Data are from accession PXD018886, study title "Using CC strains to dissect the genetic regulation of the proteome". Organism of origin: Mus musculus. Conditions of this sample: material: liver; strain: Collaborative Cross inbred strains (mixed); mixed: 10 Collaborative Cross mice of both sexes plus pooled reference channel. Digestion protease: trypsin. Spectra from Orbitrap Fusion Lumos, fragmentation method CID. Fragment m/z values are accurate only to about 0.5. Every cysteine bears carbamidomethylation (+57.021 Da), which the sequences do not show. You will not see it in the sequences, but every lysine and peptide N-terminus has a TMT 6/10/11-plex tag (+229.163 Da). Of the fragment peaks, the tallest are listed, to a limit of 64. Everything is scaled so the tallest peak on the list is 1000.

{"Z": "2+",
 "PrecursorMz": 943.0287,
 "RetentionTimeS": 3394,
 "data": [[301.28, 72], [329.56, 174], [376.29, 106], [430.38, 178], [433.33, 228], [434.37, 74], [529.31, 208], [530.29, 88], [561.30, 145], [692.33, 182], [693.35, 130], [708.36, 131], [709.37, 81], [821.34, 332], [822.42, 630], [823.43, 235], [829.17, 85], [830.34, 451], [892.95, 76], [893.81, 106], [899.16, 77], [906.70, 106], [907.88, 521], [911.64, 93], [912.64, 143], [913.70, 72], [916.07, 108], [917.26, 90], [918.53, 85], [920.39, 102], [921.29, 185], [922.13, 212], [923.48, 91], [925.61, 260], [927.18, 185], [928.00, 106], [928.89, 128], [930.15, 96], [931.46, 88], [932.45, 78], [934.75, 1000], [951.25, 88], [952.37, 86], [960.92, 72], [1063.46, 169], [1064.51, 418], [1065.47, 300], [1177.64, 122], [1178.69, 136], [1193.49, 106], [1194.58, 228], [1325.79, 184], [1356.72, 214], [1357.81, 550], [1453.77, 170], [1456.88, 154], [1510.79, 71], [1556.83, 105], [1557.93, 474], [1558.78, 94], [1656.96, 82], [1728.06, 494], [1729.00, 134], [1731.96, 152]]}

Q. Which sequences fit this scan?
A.
* VTVYELENFQGK | 0.99

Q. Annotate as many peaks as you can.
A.
301.28	a1
376.29	y1
430.38	b2
433.33	y2
434.37	y2 M+1
529.31	b3
530.29	b3 M+1
561.30	y3
692.33	b4
708.36	y4
821.34	b5
822.42	y5
823.43	y5 M+1
951.25	y6
1063.46	b7
1064.51	y7
1065.47	y7 M+1
1177.64	b8
1193.49	y8
1356.72	y9
1556.83	y11

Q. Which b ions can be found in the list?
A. b2, b3, b4, b5, b7 and b8.

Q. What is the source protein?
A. Beta-crystallin B3 (Crybb3, Q9JJU9), residues 26 to 37.

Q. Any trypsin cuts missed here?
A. Zero.